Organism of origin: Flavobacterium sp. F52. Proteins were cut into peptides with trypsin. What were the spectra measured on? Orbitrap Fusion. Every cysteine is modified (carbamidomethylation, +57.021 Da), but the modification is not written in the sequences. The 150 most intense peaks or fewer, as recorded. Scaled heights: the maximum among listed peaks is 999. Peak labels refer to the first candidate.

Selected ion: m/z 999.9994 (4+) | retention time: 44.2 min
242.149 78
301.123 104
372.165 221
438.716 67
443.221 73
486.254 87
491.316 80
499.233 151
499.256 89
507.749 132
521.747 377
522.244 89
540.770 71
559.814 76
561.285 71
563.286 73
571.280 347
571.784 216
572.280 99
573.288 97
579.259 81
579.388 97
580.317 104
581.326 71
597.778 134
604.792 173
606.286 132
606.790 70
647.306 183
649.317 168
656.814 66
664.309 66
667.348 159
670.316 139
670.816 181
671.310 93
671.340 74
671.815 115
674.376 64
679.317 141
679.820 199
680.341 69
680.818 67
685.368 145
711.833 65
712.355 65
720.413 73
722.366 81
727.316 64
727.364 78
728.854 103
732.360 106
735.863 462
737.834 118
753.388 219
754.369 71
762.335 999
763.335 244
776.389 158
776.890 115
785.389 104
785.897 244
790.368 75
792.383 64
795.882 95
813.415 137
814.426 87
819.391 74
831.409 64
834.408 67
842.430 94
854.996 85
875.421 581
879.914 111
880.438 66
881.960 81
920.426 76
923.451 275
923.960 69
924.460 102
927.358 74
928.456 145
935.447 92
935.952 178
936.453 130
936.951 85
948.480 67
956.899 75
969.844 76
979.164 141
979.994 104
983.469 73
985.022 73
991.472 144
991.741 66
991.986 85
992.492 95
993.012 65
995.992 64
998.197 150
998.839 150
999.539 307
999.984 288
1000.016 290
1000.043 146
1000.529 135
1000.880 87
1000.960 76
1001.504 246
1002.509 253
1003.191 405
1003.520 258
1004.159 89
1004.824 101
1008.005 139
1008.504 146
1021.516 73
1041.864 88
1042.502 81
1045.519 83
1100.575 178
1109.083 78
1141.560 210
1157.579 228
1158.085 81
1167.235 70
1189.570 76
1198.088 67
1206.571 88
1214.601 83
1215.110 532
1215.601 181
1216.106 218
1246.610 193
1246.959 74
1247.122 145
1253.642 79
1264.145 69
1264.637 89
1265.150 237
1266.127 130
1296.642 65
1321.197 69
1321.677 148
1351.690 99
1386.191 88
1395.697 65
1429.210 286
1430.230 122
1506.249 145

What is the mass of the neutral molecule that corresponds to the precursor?
Evaluating 4 × (m/z − 1.00728) gives 3995.968 Da.

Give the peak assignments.
242.149  int IQ
372.165  b3
521.747  b9^2
522.244  b9^2 13C
571.280  b10^2
571.784  b10^2 13C
604.792  y11^2
606.286  b11-17^2
606.790  b11-17^2 13C
647.306  y6
667.348  b6-18
670.316  b12-18^2
670.816  b12-17^2
679.317  b12^2
679.820  b12^2 13C
685.368  b6
735.863  b13^2
753.388  y14^2
762.335  y7
763.335  y7 13C
776.389  b14-18^2
776.890  b14-18^2 13C
785.389  b14^2
813.415  b7
814.426  b7 13C
831.409  b23^3
842.430  b15^2
875.421  y8
928.456  b8
935.447  b17^2
935.952  b17^2 13C
936.453  b17^2 13C2
936.951  b17^2 13C3
983.469  b18-17^2
991.986  b18^2
992.492  b18^2 13C
1008.005  y19^2
1008.504  y19^2 13C
1042.502  b9
1045.519  y10
1141.560  b10
1157.579  y22^2
1158.085  y22^2 13C
1214.601  y23^2
1246.610  b23^2
1247.122  b23^2 13C
1264.145  y24^2
1264.637  y24^2 13C
1351.690  b25^2
1386.191  b26-18^2

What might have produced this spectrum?
SHFLSIQDNVSELVNDAIGIHTTPISYGLLDSGNQNK [0.99]

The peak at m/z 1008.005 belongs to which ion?
Peak m/z 1008.005 -> y19^2: the last 19 residues (GIHTTPISYGLLDSGNQNK), charge 2+.

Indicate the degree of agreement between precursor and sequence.
Calculated m/z: 1000.0039; error: -4.5 ppm.

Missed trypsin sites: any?
No, none.